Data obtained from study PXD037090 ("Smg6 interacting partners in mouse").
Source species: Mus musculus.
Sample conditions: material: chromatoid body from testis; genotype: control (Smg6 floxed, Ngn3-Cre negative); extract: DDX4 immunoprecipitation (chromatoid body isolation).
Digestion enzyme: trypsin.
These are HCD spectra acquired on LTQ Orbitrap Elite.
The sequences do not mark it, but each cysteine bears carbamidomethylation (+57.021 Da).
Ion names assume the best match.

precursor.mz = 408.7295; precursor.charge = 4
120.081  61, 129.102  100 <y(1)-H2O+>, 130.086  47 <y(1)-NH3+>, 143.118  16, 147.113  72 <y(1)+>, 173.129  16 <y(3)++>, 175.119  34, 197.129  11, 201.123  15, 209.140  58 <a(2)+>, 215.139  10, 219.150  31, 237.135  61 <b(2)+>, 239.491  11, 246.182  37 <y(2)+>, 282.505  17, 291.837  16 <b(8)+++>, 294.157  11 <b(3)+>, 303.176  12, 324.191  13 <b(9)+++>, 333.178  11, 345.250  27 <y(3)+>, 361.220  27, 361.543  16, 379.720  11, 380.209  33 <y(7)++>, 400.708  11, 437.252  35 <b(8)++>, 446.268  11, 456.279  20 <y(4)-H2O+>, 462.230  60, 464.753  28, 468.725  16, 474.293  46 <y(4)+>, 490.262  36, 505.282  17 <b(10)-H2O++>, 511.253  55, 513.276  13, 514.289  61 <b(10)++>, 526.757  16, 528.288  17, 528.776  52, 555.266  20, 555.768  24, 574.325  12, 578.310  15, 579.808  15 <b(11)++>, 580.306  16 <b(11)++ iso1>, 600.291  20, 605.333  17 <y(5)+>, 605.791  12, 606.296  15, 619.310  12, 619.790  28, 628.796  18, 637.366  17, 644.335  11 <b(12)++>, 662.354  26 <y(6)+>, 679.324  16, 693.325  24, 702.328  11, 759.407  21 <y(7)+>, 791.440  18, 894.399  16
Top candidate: HVGKKPPEPGMEVVK
Certainty: 99%
Alternative assignments: n/a
Molecular formula: C73H122N20O20S | Theoretical neutral mass: 1630.8865 Da | Explained intensity: 47% | Bonds covered: 9 of 14 | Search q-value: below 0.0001 | Measured neutral mass: 1630.889 Da